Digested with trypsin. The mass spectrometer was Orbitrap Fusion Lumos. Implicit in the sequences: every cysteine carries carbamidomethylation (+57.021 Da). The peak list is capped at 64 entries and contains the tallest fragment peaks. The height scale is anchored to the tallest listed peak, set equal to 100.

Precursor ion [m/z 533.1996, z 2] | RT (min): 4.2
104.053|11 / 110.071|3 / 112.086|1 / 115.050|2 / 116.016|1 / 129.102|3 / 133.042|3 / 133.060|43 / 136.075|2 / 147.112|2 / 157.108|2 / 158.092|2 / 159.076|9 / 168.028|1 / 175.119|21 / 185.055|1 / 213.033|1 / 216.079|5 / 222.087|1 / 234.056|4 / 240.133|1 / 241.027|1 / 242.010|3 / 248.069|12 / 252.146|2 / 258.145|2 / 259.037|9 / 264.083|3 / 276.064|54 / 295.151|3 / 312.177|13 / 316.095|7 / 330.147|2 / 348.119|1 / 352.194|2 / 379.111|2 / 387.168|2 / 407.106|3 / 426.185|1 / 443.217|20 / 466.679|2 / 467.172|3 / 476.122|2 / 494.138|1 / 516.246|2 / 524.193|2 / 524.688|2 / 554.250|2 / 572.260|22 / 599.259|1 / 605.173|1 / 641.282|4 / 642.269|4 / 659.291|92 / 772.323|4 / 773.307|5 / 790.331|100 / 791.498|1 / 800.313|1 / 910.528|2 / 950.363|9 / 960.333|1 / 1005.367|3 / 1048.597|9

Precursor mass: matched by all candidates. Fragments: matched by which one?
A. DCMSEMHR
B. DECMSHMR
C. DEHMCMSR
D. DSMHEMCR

The answer is DCMSEMHR, option A.

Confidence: 99%
Ions assigned: 175.119 (y1), 312.177 (y2), 443.217 (y3), 572.260 (y4), 659.291 (y5), 330.147 (y5++), 790.331 (y6), 950.363 (y7), 276.064 (b2), 407.106 (b3), 494.138 (b4), 157.108 (y1-H2O), 158.092 (y1-NH3), 295.151 (y2-NH3), 554.250 (y4-H2O), 641.282 (y5-H2O), 642.269 (y5-NH3), 772.323 (y6-H2O), 773.307 (y6-NH3), 466.679 (y7-H2O++), 467.172 (y7-NH3++), 476.122 (b4-H2O), 605.173 (b5-H2O), 248.069 (a2), 379.111 (a3), 524.193 (precursor-H2O++), 524.688 (precursor-NH3++), 348.119 (internal MSE), 104.053 (immonium M), 110.071 (immonium H), 112.086 (immonium R-NH3), 133.042 (immonium C(cam))